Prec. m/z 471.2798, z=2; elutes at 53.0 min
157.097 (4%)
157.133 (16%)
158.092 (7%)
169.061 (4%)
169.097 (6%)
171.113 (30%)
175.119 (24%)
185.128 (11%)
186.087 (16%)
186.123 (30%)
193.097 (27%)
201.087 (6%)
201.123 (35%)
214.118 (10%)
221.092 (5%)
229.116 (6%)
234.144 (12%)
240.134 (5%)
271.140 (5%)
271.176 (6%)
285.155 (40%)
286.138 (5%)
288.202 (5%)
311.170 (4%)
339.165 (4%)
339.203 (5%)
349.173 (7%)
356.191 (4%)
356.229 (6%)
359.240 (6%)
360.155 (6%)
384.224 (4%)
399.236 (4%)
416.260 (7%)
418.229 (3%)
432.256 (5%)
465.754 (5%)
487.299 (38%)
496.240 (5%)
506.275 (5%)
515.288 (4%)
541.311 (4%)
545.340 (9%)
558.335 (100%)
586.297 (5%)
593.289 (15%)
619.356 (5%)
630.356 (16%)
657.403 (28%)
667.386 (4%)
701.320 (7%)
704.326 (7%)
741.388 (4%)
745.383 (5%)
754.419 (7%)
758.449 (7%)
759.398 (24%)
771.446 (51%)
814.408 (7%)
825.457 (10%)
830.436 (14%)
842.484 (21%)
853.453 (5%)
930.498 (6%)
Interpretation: VANVAAQLR - confident
Mods: none
Elemental formula: C40H72N14O12
Monoisotopic mass: 940.5454 Da
Matched intensity: 57%
Backbone bonds with an ion: 8 of 8
Protein's organism: Ruegeria pomeroyi
Explained peaks:
m/z 558.335: y5
m/z 771.446: y7
m/z 285.155: b3
m/z 487.299: y4
m/z 186.123: internal NV-CO
m/z 171.113: b2
m/z 657.403: y6
m/z 175.119: y1
m/z 842.484: y8
m/z 186.087: internal AN
m/z 214.118: internal NV
m/z 825.457: y8-NH3
m/z 416.260: y3
m/z 158.092: y1-NH3
m/z 754.419: y7-NH3
m/z 356.229: a4
m/z 271.176: y2-NH3
m/z 288.202: y2
m/z 271.140: internal AAQ
m/z 356.191: internal ANVA
m/z 384.224: b4
m/z 541.311: y5-NH3
m/z 399.236: y3-NH3

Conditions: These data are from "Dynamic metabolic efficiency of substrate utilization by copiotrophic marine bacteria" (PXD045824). Species in the dataset: Alteromonas macleodii and Ruegeria pomeroyi DSS-3. Recorded for this sample: strain: DSS-3; material: cells; medium: acetate. Protein digestion was performed with trypsin. Acquisition was done on Orbitrap Fusion.